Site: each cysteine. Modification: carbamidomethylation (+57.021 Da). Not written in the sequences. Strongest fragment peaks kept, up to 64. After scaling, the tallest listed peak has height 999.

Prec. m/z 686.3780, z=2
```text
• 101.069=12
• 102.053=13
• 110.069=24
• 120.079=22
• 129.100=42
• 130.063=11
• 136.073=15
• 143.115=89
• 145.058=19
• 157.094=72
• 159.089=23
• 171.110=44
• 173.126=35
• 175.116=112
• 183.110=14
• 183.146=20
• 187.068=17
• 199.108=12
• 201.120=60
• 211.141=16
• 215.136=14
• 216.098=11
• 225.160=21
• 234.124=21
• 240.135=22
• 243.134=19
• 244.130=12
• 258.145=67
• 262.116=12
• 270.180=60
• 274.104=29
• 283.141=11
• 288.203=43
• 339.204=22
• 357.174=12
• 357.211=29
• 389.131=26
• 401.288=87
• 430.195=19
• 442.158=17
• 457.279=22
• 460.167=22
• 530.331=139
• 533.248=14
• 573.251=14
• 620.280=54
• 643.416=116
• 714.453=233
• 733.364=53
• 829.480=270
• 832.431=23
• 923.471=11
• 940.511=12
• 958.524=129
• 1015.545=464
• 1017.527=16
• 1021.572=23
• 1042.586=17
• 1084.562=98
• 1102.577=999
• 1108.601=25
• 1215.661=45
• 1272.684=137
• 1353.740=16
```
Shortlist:
* VGISGEDAIELLR, 99%
Chemical formula: C59H102N16O21 | Monoisotopic mass: 1370.7405 Da | Error: +0.7 ppm | Bonds covered: 11 of 12 | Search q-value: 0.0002 | Protein's organism: Streptomyces rimosus | Measured neutral mass: 1370.741 Da | Residues whose order the peaks leave open: L12-R13
Annotation:
- y_2, 288.203
- y_3, 401.288
- y_4, 530.331
- y_5, 643.416
- y_6, 714.453
- y_7, 829.480
- y_8, 958.524
- y_9, 1015.545
- y_10, 1102.577
- y_11, 1215.661
- y_12, 1272.684
- b_3, 270.180
- b_4, 357.211
- b_11, 1084.562
- y_8-H2O, 940.511
- b_4-H2O, 339.204
- int. GIS-H2O, 240.135
- int. IE, 243.134
- int. GIS, 258.145
- int. SGE, 274.104
- int. SGED, 389.131

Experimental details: The sample material stems from Streptomyces rimosus subsp. rimosus. Conditions of this sample: material: cells. The enzyme used for digestion was trypsin. Source instrument: Q Exactive HF. The software merged each recognised isotope cluster into one peak at charge 1.